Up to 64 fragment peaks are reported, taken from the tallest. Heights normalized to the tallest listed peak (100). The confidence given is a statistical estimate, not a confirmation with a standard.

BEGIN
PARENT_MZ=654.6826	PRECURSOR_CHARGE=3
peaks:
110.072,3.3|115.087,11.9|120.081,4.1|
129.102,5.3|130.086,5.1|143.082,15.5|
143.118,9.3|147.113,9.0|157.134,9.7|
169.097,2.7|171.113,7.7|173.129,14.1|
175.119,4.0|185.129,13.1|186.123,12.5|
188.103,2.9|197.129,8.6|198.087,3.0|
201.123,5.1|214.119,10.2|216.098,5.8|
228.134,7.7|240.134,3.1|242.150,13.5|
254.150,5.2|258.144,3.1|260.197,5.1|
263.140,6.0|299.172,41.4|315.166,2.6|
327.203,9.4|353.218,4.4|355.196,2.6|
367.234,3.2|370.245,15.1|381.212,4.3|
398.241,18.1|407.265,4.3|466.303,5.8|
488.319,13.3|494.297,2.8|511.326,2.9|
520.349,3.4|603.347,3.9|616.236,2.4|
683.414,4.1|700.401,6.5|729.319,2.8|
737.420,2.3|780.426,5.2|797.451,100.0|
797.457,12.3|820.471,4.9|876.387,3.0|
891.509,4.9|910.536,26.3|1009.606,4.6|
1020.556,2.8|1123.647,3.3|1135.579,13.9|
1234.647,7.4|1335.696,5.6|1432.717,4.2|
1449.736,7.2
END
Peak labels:
y1 +K 147.113
y2 +L 260.197
y3 +F 407.265
y4 +L 520.349
y5 +Y 683.414
y6 +H 820.471
y7 +A 891.509
y8 +E 1020.556
y9 +D 1135.579
y10 +V 1234.647
y11 +T 1335.696
y12 +N 1449.736
b2 +AA 143.082
b3 +V 242.150
y1-H2O 129.102
y1-NH3 130.086
y12-NH3 1432.717
a2 115.087
internal-VAS-H2O 240.134
internal-VAS 258.144
internal-SIN 315.166
imm. H 110.072
imm. F 120.081
Best hit: AAVASINTVDEAHYLFLK (confidence 0.99)
Modified residues: none | Molecular formula: C90H140N22O27 | Precursor error: +0.1 ppm | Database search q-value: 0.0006 | Observed mass: 1961.026 Da | Order taken from the database: A4-I6

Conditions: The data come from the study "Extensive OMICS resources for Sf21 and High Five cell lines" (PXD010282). Organisms in this study: Spodoptera frugiperda and Trichoplusia ni. Experimental condition: strain: Sf21; material: cells; extract: tryptic peptides, high pH reversed-phase prefractionated; method: MaxQuant Andromeda peak list, HCD FTMS. The peptides result from digestion with trypsin. Peaks come from MaxQuant's processed lists, in which most multiply charged fragments are given as 1+.